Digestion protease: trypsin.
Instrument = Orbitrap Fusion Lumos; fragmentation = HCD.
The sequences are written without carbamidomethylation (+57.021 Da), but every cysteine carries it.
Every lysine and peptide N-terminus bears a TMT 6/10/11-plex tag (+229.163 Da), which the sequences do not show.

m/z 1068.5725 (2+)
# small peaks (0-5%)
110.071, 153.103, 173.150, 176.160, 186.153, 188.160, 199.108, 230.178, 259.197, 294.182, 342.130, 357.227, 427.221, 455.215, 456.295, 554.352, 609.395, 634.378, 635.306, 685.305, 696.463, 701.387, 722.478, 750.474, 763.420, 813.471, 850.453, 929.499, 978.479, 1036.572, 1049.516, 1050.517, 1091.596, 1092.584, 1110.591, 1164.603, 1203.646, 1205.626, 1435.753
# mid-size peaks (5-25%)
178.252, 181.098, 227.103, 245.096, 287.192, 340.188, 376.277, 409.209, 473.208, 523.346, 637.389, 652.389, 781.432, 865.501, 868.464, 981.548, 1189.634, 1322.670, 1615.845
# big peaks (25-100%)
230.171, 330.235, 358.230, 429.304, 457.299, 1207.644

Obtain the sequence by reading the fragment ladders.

Precursor m/z 1068.5725, charge 2+, neutral mass 2135.130 Da.

y fragments, read from the C-terminus, starting with one water and one proton (19.018):
y1 376.277: +357.259 = K(+229.16)
y2 523.346: +147.069 = F
y3 652.389: +129.043 = E
y4 781.432: +129.043 = E
y5 868.464: +87.032 = S
y6 981.548: +113.084 = L/I
y7 1110.591: +129.043 = E
y8 1207.644: +97.053 = P
y9 1322.670: +115.026 = D
y10 1435.753: +113.083 = L/I
From the last y ion to the intact peptide (MH+): 700.38 = an open gap

Stepping through the b ions from the N-terminus, beginning from a proton (1.007):
b1 287.192: +286.185 = G with the terminal +229.16
b2 358.230: +71.038 = A
b3 457.299: +99.069 = V
b4 554.352: +97.053 = P
b5 701.387: +147.035 = M(+15.99)
b7 929.499: +228.112 = a gap, perhaps D + L/I, or E + V, or M + P

The spectrum matches GAVPM(+15.99)IDPELSEEFK, whose calculated mass is 2135.123 Da. Caveat: nothing in these steps tells L from I.

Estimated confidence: firm
Peak identities:
* 376.277 = y1
* 523.346 = y2
* 652.389 = y3
* 781.432 = y4
* 868.464 = y5
* 981.548 = y6
* 1110.591 = y7
* 1207.644 = y8
* 1322.670 = y9
* 1435.753 = y10
* 287.192 = b1
* 358.230 = b2
* 457.299 = b3
* 554.352 = b4
* 701.387 = b5
* 929.499 = b7
* 634.378 = y3-H2O
* 763.420 = y4-H2O
* 850.453 = y5-H2O
* 1092.584 = y7-H2O
* 1189.634 = y8-H2O
* 1615.845 = y12-CH4SO
* 637.389 = b5-CH4SO
* 750.474 = b6-CH4SO
* 865.501 = b7-CH4SO
* 1091.596 = b9-CH4SO
* 259.197 = a1
* 330.235 = a2
* 429.304 = a3
* 1036.572 = precursor-CH4SO^2
* 199.108 = internal PE-CO
* 227.103 = internal PE
* 245.096 = internal PM(+15.99)
* 340.188 = internal PEL
* 342.130 = internal DPE
* 427.221 = internal PELS
* 455.215 = internal IDPE
* 473.208 = internal PM(+15.99)ID
* 685.305 = internal PELSEE
* 230.171 = tag ion